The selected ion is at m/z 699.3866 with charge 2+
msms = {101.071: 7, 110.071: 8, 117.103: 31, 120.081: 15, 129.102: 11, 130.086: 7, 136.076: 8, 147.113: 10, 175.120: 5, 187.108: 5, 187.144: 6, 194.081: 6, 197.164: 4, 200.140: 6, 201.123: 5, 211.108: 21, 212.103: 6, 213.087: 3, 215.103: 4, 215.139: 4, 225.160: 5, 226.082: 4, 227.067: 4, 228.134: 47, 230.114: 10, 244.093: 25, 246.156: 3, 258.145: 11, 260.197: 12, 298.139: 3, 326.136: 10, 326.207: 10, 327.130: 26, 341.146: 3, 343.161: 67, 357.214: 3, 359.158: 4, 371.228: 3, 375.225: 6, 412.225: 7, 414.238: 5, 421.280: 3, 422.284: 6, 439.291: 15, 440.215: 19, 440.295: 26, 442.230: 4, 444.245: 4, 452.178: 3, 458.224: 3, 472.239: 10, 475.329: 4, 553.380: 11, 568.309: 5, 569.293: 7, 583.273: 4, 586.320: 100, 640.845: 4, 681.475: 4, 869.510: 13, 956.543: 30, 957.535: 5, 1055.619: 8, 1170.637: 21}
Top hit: VQDVSGLLPNDLK (confidence 0.99)
Molecular formula: C61H104N16O21; Calculated monoisotopic mass: 1396.7562 Da; Precursor mass error: +1.8 ppm; Intensity explained: 69%; From protein: Troponin T (mup-2, Q27371); Residues: 221-233; Organism: Caenorhabditis elegans; Order taken from the database: V1-Q2, G6-L8, P9-N10
Explained peaks:
101.07 → imm. Q
129.10 → y1-H2O
130.09 → y1-NH3
147.11 → y1
187.11 → int. VS
200.14 → a2
211.11 → b2-NH3
212.10 → int. PN
215.10 → int. DV
228.13 → b2
244.09 → int. QD
258.15 → int. SGL
260.20 → y2
326.14 → b3-NH3
327.13 → int. PND
343.16 → b3
357.21 → y3-H2O
359.16 → int. DVSG
371.23 → int. SGLL
375.23 → y3
414.24 → a4
440.22 → int. LPND
442.23 → b4
472.24 → y4-NH3
568.31 → y5-H2O
569.29 → y5-NH3
586.32 → y5
640.85 → y12-H2O++
869.51 → y8
956.54 → y9
1055.62 → y10
1170.64 → y11

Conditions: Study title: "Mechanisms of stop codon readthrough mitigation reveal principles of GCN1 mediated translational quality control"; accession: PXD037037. Species listed for the study: Caenorhabditis elegans and Homo sapiens. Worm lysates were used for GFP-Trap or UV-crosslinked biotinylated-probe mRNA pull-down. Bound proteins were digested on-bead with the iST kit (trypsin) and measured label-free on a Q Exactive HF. Proteolysis was carried out with trypsin. Precursors were fragmented using HCD; instrument: Q Exactive HF.